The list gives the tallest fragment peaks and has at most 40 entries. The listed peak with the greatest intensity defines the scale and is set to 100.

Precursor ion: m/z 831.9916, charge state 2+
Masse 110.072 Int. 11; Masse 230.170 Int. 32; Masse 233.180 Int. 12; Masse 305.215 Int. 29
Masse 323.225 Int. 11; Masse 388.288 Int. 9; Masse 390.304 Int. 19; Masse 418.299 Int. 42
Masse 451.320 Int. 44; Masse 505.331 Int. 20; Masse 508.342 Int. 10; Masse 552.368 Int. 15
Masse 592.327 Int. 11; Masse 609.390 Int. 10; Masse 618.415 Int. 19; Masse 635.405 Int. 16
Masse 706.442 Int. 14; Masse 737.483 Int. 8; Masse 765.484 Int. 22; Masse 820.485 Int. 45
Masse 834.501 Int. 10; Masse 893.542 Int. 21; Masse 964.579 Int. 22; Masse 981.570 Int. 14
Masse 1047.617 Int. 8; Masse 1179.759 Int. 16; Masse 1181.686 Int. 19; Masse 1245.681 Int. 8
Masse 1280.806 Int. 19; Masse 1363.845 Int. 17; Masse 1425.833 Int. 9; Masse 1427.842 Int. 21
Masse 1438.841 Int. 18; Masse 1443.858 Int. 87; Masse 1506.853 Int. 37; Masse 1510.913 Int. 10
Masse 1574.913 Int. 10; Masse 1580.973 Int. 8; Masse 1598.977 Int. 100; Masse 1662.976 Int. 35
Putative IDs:
- [+304.2071]-ISLFQAM[+15.9949]TK[+304.2071] (confidence 99%)
PTMs: a TMTpro tag on the N-terminus, oxidation on M7 and a TMTpro tag on K9
Calculated monoisotopic mass: 1661.9672 Da
Explained intensity: 43%
Backbone bonds with an ion: 8 of 8
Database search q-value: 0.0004
From protein: Plectin isoform X1 (LOC103048428, A0A9F3QTW4)
Protein positions: 2796-2804
What each peak is: y1 (451.320), b1 (418.299), precursor (1662.976), tag ion (305.215), b4 (765.484), b6 (964.579), b5 (893.542), b2 (505.331), a1 (390.304), y8-CH4SO (1181.686), b3 (618.415), y3-CH4SO (635.405), y2 (552.368), y4-CH4SO (706.442), y6-CH4SO (981.570), y5-CH4SO (834.501), y8 (1245.681), b7-CH4SO (1047.617), a4 (737.483)

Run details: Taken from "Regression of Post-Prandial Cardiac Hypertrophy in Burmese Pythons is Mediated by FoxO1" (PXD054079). Sample: Python bivittatus. Experimental condition: material: heart ventricle tissue; mixed: pooled feeding timepoints (TMT multiplex). Digestion was done with trypsin. MS/MS acquired on Q Exactive HF-X. Note that fragments of known charge are reported as if singly charged.